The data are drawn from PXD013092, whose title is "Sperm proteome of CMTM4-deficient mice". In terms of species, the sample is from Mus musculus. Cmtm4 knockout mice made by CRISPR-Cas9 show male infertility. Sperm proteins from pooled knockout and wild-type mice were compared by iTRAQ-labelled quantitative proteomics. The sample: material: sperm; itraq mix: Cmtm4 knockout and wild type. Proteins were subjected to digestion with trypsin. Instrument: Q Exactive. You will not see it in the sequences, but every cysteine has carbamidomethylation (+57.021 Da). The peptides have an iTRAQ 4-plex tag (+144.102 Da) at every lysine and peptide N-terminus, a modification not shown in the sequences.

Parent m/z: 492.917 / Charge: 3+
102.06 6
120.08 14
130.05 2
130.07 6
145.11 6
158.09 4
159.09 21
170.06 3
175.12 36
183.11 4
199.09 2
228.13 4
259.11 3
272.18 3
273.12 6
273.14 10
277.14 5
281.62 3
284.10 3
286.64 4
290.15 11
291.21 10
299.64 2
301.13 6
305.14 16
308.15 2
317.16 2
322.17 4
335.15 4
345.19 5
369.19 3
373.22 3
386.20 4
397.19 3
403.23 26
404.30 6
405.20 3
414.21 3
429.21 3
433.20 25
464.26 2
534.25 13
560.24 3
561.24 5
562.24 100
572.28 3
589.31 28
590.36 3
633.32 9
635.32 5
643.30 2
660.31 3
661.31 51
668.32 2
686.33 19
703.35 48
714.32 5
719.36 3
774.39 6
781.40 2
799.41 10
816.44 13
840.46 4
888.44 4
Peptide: CQEVINWLDR
How sure: 99%
Other candidates: n/a
Modified residues: only the fixed ones; Matched intensity: 79%; Cleavages seen: 9 of 9; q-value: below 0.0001; Precursor neutral mass: 1475.729 Da; Order taken from the database: none
Peaks accounted for:
* 175.12 = y1+
* 290.15 = y2+
* 403.23 = y3+
* 589.31 = y4+
* 703.35 = y5+
* 816.44 = y6+
* 305.14 = b1+
* 433.20 = b2+
* 562.24 = b3+
* 661.31 = b4+
* 774.39 = b5+
* 888.44 = b6+
* 158.09 = y1-NH3+
* 273.12 = y2-NH3+
* 386.20 = y3-NH3+
* 572.28 = y4-NH3+
* 286.64 = y4-NH3++
* 686.33 = y5-NH3+
* 799.41 = y6-NH3+
* 643.30 = b4-H2O+
* 277.14 = a1+
* 405.20 = a2+
* 534.25 = a3+
* 633.32 = a4+
* 228.13 = internal IN
* 273.14 = internal NW-CO
* 301.13 = internal NW
* 414.21 = internal INW
* 102.06 = Imm-E
* 159.09 = Imm-W
* 145.11 = intact tag